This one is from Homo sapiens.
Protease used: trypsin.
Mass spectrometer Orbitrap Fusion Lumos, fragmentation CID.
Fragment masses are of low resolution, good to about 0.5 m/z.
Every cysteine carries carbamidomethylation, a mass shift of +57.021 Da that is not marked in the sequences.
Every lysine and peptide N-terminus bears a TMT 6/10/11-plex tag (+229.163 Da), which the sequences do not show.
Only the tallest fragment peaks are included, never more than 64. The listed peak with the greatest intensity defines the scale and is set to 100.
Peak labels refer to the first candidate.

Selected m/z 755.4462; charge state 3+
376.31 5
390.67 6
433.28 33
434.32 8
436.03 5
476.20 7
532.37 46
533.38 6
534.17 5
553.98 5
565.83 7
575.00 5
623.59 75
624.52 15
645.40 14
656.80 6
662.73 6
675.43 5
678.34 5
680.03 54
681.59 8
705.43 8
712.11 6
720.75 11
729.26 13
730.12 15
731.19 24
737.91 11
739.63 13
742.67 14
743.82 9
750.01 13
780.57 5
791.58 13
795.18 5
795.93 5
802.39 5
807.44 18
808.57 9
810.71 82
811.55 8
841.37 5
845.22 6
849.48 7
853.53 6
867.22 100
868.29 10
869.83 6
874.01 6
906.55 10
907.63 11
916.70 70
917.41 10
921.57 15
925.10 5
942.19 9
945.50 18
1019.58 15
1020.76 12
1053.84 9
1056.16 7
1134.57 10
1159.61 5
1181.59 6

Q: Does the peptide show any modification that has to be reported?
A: No reportable modification.

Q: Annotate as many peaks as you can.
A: 376.31 is y1 +K; 433.28 is y2 +G; 532.37 is y3 +V; 645.40 is y4 +L; 906.55 is y6 +FN; 1019.58 is y7 +I; 1134.57 is y8 +D; 729.26 is y11++ +PPE; 807.44 is b3 +KGY; 565.83 is b6++ +PPE; 623.59 is b7++ +D; 680.03 is b8++ +I; 867.22 is b11++ +FNL; 916.70 is b12++ +V; 945.50 is b13++ +G; 907.63 is b12-H2O++; 810.71 is b10++ or y12++; 434.32 is y2 M+1; 533.38 is y3 M+1; 808.57 is b3 M+1; 1020.76 is y7 M+1

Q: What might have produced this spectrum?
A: KGYPPEDIFNLVGK
P(correct): 99%

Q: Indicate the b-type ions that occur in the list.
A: b3, b6, b7, b8, b11, b12 and b13.

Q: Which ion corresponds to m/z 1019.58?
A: mz=1019.58; ion=y7; description=the last 7 residues (IFNLVGK), charge 1+